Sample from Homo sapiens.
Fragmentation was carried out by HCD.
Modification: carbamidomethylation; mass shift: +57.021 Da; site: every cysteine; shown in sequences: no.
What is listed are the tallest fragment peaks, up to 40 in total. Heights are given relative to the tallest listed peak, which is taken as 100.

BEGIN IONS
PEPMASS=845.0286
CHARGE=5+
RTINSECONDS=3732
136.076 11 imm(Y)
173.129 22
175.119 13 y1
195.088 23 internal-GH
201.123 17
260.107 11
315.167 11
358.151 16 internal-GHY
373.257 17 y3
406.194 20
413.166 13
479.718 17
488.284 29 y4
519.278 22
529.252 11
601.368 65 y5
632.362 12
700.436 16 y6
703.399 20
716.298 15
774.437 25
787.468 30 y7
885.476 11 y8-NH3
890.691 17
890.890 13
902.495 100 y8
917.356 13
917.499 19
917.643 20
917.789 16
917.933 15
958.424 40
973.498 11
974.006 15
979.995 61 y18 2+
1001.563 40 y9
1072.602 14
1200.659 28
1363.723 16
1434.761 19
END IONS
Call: [Acetyl]-LFRPDNFIFGQSGAGNNWAKGHYTEGAELVDSVLDVVR
Confidence in the match: about even, 60%
Runners-up: none
Measured neutral mass: 4220.107 Da